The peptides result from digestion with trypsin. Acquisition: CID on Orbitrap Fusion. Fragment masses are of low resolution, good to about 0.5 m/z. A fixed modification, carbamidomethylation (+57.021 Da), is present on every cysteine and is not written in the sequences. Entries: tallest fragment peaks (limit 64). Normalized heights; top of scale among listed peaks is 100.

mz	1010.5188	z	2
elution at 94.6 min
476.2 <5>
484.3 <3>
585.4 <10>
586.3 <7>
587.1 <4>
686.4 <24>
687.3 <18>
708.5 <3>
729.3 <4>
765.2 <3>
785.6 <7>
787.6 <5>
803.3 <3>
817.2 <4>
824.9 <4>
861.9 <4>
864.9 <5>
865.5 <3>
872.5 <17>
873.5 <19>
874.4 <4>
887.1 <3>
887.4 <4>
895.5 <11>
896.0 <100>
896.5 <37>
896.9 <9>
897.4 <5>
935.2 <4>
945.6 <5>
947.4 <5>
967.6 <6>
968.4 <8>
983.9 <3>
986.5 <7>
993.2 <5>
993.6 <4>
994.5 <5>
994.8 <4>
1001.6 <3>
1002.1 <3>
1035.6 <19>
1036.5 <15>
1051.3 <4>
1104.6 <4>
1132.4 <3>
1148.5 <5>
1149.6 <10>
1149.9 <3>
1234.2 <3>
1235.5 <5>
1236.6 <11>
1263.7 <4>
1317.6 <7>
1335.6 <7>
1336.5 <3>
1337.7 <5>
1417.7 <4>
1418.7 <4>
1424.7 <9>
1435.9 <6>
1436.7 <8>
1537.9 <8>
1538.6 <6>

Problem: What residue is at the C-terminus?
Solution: Lysine, written K.

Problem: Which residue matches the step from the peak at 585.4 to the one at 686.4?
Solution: The observed gap, 101.0, agrees with the residue mass of threonine (T), 101.0.

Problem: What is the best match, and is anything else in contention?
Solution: {"MVPGVAETSIYSVTPLGGGGK": 0.99}

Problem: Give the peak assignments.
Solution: 484.3: b5, 585.4: y7, 686.4: y8, 872.5: b9 or y10, 896.0: y19^2, 967.6: b10-H2O, 1001.6: precursor-H2O^2, 1035.6: y11, 1036.5: y11+i, 1435.9: b14